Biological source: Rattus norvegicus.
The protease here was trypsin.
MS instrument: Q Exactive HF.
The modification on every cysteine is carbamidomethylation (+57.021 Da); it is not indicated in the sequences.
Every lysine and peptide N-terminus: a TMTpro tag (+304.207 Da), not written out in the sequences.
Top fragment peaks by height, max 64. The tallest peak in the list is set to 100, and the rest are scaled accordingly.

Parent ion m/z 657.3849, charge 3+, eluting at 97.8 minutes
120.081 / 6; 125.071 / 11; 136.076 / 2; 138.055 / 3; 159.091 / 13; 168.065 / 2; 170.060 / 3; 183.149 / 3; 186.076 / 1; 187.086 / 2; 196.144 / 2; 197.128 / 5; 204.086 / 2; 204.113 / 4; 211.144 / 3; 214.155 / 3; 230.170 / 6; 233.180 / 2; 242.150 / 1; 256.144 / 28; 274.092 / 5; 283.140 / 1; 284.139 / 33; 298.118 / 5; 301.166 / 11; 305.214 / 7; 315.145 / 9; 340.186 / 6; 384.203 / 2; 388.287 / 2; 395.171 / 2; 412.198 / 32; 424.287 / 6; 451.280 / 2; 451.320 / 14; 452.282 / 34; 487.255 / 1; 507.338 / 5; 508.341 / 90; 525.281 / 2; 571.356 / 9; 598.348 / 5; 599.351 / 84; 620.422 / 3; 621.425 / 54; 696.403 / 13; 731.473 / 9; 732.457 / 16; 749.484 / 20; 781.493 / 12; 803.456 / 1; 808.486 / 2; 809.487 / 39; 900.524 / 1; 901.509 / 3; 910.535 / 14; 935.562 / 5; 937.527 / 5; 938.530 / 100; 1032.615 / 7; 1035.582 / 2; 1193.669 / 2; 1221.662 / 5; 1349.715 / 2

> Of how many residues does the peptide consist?
11 amino acid residues.

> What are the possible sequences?
FFPLEPWQIGK
P(correct): 99%

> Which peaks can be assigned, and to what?
120.081 Imm-F; 159.091 Imm-W; 183.149 int PL-CO; 211.144 int PL; 214.155 int QI-CO; 242.150 int QI; 256.144 int PW-CO; 284.139 int PW; 305.214 cleaved tag; 315.145 int WQ; 340.186 int PLE; 412.198 int PWQ; 424.287 a1; 451.320 y1; 452.282 b1; 487.255 int FPLE; 508.341 y2; 525.281 int PWQI; 571.356 a2; 599.351 b2; 621.425 y3; 696.403 b3; 731.473 y4-H2O; 732.457 y4-NH3; 749.484 y4; 781.493 a4; 809.487 b4; 910.535 a5; 935.562 y5; 938.530 b5; 1032.615 y6; 1035.582 b6; 1193.669 a7; 1221.662 b7; 1349.715 b8

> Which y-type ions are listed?
y1, y2, y3, y4, y5 and y6.

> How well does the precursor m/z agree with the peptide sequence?
The m/z should be 657.3847 in theory, so the error is +0.3 ppm.

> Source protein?
D-dopachrome decarboxylase (Ddt, P80254), residues 100 to 110.

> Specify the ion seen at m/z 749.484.
m/z 749.484 is assigned as y4, that is, the last 4 residues (QIGK), charge 1+.